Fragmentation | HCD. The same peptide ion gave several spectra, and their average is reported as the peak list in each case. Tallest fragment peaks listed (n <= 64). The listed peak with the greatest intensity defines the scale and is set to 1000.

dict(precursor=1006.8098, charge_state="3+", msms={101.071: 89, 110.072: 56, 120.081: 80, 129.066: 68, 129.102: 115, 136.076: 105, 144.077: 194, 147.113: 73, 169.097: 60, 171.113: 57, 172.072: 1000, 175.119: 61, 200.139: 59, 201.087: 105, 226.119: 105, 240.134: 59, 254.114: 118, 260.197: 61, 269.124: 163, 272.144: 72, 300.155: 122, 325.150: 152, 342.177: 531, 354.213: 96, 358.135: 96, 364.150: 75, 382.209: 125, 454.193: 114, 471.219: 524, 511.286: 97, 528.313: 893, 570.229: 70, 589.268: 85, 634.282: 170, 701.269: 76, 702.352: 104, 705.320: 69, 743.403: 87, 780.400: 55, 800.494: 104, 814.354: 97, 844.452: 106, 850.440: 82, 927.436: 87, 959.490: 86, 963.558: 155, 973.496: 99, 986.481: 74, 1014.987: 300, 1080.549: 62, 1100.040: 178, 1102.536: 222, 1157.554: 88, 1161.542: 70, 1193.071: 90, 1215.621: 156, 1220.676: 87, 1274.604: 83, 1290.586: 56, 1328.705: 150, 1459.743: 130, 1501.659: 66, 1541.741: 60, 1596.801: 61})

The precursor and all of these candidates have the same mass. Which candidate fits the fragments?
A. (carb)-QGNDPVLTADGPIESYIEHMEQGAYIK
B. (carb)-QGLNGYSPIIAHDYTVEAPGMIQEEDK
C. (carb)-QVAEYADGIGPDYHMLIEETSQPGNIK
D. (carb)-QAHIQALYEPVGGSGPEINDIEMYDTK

Option C, (carb)-QVAEYADGIGPDYHMLIEETSQPGNIK. The number of matched b and y ions is 3 for A, 6 for B, 22 for C and 2 for D.

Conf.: 0.99
Ion assignments:
  147.113 y1
  260.197 y2
  528.313 y5
  743.403 y7
  844.452 y8
  973.496 y9
  1102.536 y10
  1215.621 y11
  1328.705 y12
  1459.743 y13
  1596.801 y14
  986.481 y17^2+
  1014.987 y18^2+
  1100.040 y20^2+
  1157.554 y21^2+
  1193.071 y22^2+
  1274.604 y23^2+
  172.072 b1
  342.177 b3
  471.219 b4
  634.282 b5
  705.320 b6
  129.102 y1-18
  511.286 y5-17
  254.114 b2-17
  325.150 b3-17
  454.193 b4-17
  144.077 a1
  171.113 int(VA)
  201.087 int(AE)
  226.119 int(QP)
  269.124 int(PGN)
  300.155 int(VAE)
  364.150 int(AEY)
  382.209 int(PGNI)
  101.071 immonium Q
  110.072 immonium H
  136.076 immonium Y